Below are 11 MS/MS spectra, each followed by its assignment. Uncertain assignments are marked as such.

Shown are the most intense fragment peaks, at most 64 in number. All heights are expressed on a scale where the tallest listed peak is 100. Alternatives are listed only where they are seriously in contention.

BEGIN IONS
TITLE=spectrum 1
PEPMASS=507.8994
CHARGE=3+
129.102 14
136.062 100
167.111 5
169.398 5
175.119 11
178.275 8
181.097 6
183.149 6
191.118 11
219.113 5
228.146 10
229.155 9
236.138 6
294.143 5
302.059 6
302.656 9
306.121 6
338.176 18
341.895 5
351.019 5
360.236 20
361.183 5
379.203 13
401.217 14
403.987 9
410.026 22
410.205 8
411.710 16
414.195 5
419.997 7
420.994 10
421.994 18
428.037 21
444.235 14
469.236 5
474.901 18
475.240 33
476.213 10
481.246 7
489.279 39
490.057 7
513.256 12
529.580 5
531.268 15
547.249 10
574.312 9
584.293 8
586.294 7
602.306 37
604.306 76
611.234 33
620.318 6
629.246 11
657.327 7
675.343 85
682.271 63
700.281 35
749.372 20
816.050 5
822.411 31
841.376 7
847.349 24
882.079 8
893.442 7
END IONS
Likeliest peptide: RAS(+79.97)FSAFADEGRK [very high]
Matched intensity: 61%
Backbone bonds with an ion: 7 of 12
Fragment annotation: 129.102 is y(1)-H2O; 191.118 is int AF-CO; 219.113 is int AF; 228.146 is b(2); 236.138 is y(4)-H2O^2+; 294.143 is y(5)-NH3^2+; 302.656 is y(5)^2+; 306.121 is b(5)-H2O^2+; 338.176 is y(6)^2+; 360.236 is y(3); 411.710 is y(7)^2+; 444.235 is b(4)-H3PO4; 475.240 is parent-H3PO4^3+; 489.279 is y(4); 531.268 is b(5)-H3PO4; 586.294 is y(5)-H2O; 602.306 is b(6)-H3PO4; 604.306 is y(5); 611.234 is b(5)-H2O; 629.246 is b(5); 657.327 is y(6)-H2O; 675.343 is y(6); 682.271 is b(6)-H2O; 700.281 is b(6); 749.372 is b(7)-H3PO4; 822.411 is y(7); 847.349 is b(7); 893.442 is y(8)

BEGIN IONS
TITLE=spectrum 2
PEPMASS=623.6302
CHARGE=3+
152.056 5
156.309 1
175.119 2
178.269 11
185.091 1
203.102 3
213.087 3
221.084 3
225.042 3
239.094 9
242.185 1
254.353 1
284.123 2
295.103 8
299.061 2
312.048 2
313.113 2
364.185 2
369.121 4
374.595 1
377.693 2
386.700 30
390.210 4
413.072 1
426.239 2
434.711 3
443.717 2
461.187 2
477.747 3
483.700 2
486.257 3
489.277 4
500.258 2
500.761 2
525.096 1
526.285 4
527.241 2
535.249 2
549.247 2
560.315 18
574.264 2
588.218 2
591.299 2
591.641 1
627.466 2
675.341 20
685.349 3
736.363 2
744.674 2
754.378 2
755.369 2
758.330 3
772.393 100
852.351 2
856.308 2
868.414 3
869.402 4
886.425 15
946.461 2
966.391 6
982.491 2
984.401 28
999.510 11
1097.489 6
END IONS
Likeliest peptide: LKSSES(+79.97)ASNIPDAVNTR [low]; or LKSS(+79.97)ESASNIPDAVNTR [very low]; or LKS(+79.97)SESASNIPDAVNTR [very low]
Fragment annotation (first sequence): 175.119 is y(1); 185.091 is int PD-CO; 213.087 is int PD; 242.185 is b(2); 284.123 is int PDA; 377.693 is y(7)-H2O^2+; 386.700 is y(7)^2+; 390.210 is y(3); 443.717 is b(9)-H3PO4^2+; 483.700 is b(9)-H2O^2+; 489.277 is y(4); 500.258 is y(9)^2+; 500.761 is y(9)^2+ isotope; 549.247 is b(10)^2+; 560.315 is y(5); 675.341 is y(6); 685.349 is b(7)-H3PO4; 754.378 is y(7)-H2O; 755.369 is y(7)-NH3; 772.393 is y(7); 852.351 is b(8)-H2O; 886.425 is b(9)-H3PO4; 966.391 is b(9)-H2O; 982.491 is y(9)-NH3; 984.401 is b(9); 999.510 is y(9); 1097.489 is b(10)

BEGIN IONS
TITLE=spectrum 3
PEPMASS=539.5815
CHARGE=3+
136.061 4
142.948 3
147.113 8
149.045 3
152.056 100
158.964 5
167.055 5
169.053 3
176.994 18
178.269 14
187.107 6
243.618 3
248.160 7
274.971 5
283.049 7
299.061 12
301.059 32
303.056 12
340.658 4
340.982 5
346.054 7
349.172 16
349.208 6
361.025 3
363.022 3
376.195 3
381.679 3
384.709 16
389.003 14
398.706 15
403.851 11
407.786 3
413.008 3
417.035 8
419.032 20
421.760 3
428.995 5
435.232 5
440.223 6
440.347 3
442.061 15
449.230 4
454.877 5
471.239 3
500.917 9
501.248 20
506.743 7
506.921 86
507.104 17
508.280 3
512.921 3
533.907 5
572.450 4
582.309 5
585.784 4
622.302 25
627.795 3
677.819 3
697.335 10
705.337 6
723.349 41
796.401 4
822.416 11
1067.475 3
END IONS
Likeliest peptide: NNRS(+79.97)KDVTDSATTK [very high]
Matched intensity: 37%
Backbone bonds with an ion: 6 of 13
Fragment annotation: 147.113 is y(1); 248.160 is y(2); 349.172 is b(6)-H3PO4^2+; 349.208 is y(3); 398.706 is b(7)-H3PO4^2+; 449.230 is b(8)-H3PO4^2+; 506.743 is b(9)-H3PO4^2+; 506.921 is parent-H3PO4^3+; 533.907 is parent-NH3^3+; 582.309 is b(5)-H3PO4; 585.784 is b(11)-H3PO4^2+; 622.302 is y(6); 697.335 is b(6)-H3PO4; 705.337 is y(7)-H2O; 723.349 is y(7); 796.401 is b(7)-H3PO4; 822.416 is y(8)

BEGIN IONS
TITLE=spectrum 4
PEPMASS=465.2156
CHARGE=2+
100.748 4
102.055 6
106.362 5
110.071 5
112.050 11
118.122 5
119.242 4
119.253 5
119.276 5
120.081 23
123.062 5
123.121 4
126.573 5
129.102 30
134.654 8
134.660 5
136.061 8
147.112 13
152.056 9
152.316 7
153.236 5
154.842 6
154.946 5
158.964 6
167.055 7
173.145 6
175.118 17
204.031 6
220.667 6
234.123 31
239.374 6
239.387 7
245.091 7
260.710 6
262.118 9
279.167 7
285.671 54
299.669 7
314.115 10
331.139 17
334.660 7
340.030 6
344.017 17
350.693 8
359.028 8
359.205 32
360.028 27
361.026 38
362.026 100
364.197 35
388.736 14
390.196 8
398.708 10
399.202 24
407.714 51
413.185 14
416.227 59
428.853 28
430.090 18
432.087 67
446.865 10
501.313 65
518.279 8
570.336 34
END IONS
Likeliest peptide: NFS(+79.97)PTKR [very high]
Matched intensity: 35%
Backbone bonds with an ion: 3 of 6
Fragment annotation: 120.081 is imm. F; 175.118 is y(1); 234.123 is a(2); 245.091 is b(2)-NH3; 262.118 is b(2); 285.671 is y(5)-H3PO4^2+; 331.139 is b(3)-H3PO4; 334.660 is y(5)^2+; 359.205 is y(6)-H3PO4^2+; 399.202 is y(6)-H2O^2+; 416.227 is parent-H3PO4^2+; 501.313 is y(4); 570.336 is y(5)-H3PO4

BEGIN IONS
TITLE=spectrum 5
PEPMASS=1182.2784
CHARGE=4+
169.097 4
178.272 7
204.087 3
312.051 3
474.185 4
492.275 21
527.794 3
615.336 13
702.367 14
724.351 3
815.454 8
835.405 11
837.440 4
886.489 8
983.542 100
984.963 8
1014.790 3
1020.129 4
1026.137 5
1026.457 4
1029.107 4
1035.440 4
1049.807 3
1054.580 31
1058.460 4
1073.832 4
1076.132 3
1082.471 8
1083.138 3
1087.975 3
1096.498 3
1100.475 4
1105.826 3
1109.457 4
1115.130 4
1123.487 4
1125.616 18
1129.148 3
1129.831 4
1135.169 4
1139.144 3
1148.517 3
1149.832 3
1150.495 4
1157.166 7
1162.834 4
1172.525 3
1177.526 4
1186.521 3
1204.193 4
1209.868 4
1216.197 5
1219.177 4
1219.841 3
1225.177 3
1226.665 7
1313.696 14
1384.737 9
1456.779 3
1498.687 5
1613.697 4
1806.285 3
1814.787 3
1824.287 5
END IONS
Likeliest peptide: no reliable match

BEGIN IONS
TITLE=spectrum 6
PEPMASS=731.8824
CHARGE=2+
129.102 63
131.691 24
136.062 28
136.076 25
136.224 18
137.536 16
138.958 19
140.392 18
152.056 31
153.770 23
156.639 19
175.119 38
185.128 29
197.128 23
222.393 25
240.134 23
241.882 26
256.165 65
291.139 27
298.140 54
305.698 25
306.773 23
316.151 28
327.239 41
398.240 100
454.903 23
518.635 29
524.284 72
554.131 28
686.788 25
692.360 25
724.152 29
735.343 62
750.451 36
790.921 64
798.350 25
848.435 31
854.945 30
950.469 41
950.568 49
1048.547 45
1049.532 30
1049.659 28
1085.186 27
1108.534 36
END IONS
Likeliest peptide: not identified

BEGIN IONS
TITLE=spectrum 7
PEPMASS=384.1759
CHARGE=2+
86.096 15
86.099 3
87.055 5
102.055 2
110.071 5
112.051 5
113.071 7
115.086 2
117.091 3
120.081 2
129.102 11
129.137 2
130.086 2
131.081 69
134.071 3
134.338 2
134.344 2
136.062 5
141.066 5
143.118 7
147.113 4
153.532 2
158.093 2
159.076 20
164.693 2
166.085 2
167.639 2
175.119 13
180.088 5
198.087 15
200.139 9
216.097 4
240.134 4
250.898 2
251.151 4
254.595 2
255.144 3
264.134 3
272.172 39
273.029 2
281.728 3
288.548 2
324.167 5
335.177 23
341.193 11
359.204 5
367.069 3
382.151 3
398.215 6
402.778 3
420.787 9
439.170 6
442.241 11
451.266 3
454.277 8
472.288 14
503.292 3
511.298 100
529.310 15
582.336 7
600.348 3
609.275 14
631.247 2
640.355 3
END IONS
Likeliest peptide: SAGLS(+79.97)PR [very high]
Matched intensity: 59%
Backbone bonds with an ion: 5 of 6
Fragment annotation: 86.096 is imm. L/I; 131.081 is a(2); 141.066 is b(2)-H2O; 158.093 is y(1)-NH3; 159.076 is b(2); 175.119 is y(1); 198.087 is b(3)-H2O; 216.097 is b(3); 255.144 is y(2)-NH3; 272.172 is y(2); 341.193 is y(3)-H3PO4; 439.170 is y(3); 454.277 is y(4)-H3PO4; 511.298 is y(5)-H3PO4; 582.336 is y(6)-H3PO4; 609.275 is y(5)

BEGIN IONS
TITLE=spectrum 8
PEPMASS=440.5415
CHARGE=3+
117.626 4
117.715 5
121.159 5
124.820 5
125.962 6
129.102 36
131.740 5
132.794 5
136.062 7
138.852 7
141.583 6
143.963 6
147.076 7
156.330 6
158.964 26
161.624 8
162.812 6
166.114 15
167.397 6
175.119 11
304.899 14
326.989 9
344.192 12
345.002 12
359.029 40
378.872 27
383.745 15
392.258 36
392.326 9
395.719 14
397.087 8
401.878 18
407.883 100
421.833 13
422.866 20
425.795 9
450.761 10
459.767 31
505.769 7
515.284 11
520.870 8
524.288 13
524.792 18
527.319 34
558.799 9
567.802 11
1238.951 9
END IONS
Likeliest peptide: SSEKKS(+79.97)FDRR [very high]
Matched intensity: 29%
Backbone bonds with an ion: 2 of 9
Fragment annotation: 147.076 is a(2); 166.114 is y(2)^2+; 175.119 is y(1); 395.719 is y(6)-H3PO4^2+; 407.883 is parent-H3PO4^3+; 459.767 is y(7)-H3PO4^2+; 524.288 is y(8)-H3PO4^2+; 567.802 is y(9)-H3PO4^2+

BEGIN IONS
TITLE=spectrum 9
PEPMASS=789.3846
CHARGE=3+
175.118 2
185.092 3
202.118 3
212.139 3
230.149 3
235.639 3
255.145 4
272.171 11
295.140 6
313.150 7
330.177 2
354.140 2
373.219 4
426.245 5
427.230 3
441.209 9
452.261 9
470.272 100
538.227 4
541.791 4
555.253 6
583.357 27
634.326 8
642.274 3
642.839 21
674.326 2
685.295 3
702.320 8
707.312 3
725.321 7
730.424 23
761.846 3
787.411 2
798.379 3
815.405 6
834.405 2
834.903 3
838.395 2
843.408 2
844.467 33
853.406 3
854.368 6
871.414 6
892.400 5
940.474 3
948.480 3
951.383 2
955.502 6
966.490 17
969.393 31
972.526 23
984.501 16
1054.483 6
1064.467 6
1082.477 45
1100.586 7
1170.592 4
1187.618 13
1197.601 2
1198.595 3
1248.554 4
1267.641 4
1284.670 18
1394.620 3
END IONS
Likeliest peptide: KTS(+79.97)QSLEDLPSQQNFIPTPR [moderate]; or KTSQS(+79.97)LEDLPSQQNFIPTPR [very low]; or KT(+79.97)SQSLEDLPSQQNFIPTPR [very low]
Fragment annotation (first sequence): 175.118 is y(1); 185.092 is int PS; 212.139 is b(2)-H2O; 230.149 is b(2); 235.639 is y(4)^2+; 255.145 is y(2)-NH3; 272.171 is y(2); 295.140 is int PSQ-H2O; 313.150 is int PSQ; 373.219 is y(3); 427.230 is b(4)-H3PO4; 441.209 is int PSQQ; 452.261 is y(4)-H2O; 470.272 is y(4); 541.791 is y(9)-H2O^2+; 555.253 is int PSQQN; 583.357 is y(5); 634.326 is y(11)-NH3^2+; 642.839 is y(11)^2+; 702.320 is int PSQQNF; 707.312 is b(6)-H2O; 725.321 is b(6); 730.424 is y(6); 761.846 is b(13)^2+; 843.408 is b(15)-H3PO4^2+; 844.467 is y(7); 854.368 is b(7); 871.414 is b(8)-H3PO4; 892.400 is b(15)^2+; 948.480 is b(17)-H3PO4^2+; 951.383 is b(8)-H2O; 955.502 is y(8)-NH3; 969.393 is b(8); 972.526 is y(8); 984.501 is b(9)-H3PO4; 1054.483 is a(9); 1064.467 is b(9)-H2O; 1082.477 is b(9); 1100.586 is y(9); 1170.592 is y(10)-NH3; 1187.618 is y(10); 1248.554 is b(11)-H2O; 1267.641 is y(11)-NH3; 1284.670 is y(11); 1394.620 is b(12)

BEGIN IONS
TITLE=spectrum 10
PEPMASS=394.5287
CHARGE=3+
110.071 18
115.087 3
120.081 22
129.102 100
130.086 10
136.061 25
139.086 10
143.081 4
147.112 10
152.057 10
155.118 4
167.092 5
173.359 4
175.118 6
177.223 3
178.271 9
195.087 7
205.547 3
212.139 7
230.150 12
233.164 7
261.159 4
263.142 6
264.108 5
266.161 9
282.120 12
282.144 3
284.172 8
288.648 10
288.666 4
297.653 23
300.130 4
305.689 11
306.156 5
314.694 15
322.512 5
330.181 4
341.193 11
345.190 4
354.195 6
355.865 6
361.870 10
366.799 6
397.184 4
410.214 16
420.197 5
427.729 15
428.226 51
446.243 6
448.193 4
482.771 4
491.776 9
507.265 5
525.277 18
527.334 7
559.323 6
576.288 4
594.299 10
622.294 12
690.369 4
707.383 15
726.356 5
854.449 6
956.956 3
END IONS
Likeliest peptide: TKFLS(+79.97)PSGHK [very high]
Matched intensity: 67%
Backbone bonds with an ion: 6 of 9
Fragment annotation: 110.071 is imm. H; 120.081 is imm. F; 129.102 is y(1)-H2O; 130.086 is y(1)-NH3; 147.112 is y(1); 167.092 is int GH-CO; 195.087 is int GH; 212.139 is b(2)-H2O; 230.150 is b(2); 233.164 is int FL-CO; 261.159 is int FL; 263.142 is y(5)^2+; 264.108 is int SGH-H2O; 266.161 is y(2)-H2O; 282.120 is int SGH; 284.172 is y(2); 297.653 is y(6)-H3PO4^2+; 341.193 is y(3); 354.195 is y(7)-H3PO4^2+; 361.870 is parent-H3PO4^3+; 410.214 is y(4)-H2O; 427.729 is y(8)-H3PO4^2+; 428.226 is y(4); 491.776 is y(9)-H3PO4^2+; 507.265 is y(5)-H2O; 525.277 is y(5); 559.323 is b(5)-H3PO4; 594.299 is y(6)-H3PO4; 707.383 is y(7)-H3PO4; 854.449 is y(8)-H3PO4

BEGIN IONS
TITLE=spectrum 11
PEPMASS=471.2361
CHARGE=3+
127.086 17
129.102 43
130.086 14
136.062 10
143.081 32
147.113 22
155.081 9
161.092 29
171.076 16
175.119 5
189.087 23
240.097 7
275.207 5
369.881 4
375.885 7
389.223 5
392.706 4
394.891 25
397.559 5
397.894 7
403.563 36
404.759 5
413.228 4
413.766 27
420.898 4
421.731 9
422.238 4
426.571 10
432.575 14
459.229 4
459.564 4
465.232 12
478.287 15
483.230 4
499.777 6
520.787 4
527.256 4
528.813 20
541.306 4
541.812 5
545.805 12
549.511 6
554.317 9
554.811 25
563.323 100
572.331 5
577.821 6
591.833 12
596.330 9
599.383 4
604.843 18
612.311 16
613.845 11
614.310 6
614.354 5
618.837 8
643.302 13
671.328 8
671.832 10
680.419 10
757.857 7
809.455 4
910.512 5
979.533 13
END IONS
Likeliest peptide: STS(+79.97)TEARPLNKK [high]; or STST(+79.97)EARPLNKK [very low]
Matched intensity: 45%
Backbone bonds with an ion: 7 of 11
Fragment annotation (first sequence): 129.102 is y(1)-H2O; 130.086 is y(1)-NH3; 147.113 is y(1); 161.092 is a(2); 171.076 is b(2)-H2O; 189.087 is b(2); 275.207 is y(2); 413.766 is y(7)^2+; 465.232 is parent-H2O^3+; 478.287 is y(8)^2+; 528.813 is y(9)^2+; 563.323 is y(10)-H3PO4^2+; 599.383 is y(5); 612.311 is y(10)^2+; 613.845 is y(11)-H3PO4^2+; 614.354 is y(11)-H3PO4^2+ isotope

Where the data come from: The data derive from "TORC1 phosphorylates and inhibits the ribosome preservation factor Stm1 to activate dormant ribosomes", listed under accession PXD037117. The study's record names Saccharomyces cerevisiae and Homo sapiens. Spectra from Orbitrap Fusion Lumos.